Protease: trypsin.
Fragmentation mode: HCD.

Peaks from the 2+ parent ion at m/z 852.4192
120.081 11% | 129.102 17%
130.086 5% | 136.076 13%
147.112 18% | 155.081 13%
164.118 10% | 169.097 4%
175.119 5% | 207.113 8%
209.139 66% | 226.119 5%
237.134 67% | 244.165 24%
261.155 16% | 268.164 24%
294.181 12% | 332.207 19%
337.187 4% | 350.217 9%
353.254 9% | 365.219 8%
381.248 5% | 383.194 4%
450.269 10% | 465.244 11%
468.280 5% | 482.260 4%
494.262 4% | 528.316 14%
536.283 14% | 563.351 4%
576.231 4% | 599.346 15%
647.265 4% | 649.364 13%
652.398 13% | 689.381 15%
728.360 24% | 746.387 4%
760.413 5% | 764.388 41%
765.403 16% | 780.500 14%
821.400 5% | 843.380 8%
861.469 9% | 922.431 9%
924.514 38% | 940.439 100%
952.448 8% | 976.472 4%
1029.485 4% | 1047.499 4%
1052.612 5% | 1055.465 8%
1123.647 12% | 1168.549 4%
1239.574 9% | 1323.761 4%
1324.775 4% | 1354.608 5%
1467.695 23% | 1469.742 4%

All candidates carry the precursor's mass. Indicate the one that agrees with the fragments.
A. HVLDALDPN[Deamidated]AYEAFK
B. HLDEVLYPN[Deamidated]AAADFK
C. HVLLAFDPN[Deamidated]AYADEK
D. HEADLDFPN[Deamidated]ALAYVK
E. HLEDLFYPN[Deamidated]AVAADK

Option: A; peptide: HVLDALDPN[Deamidated]AYEAFK. Totals of matched b and y ions: 20 for A, 2 for B, 5 for C, 1 for D and 1 for E.

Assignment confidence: high
Peak assignments: y1 +K 147.112, y2 +F 294.181, y3 +A 365.219, y4 +E 494.262, y6 +AY 728.360, y7 +N[Deamidated] 843.380, y8 +P 940.439, y9 +D 1055.465, y10 +L 1168.549, y11 +A 1239.574, y12 +D 1354.608, y13 +L 1467.695, b2 +HV 237.134, b3 +L 350.217, b4 +D 465.244, b5 +A 536.283, b6 +L 649.364, b7 +D 764.388, b9 +PN[Deamidated] 976.472, b10 +A 1047.499, y1-18 129.102, y1-17 130.086, y8-18 922.431, b3-18 332.207, b7-18 746.387, a2 209.139, int(PN[Deamidated]AYE) 576.231, int(PN[Deamidated]AYEA) 647.265, F immonium 120.081, Y immonium 136.076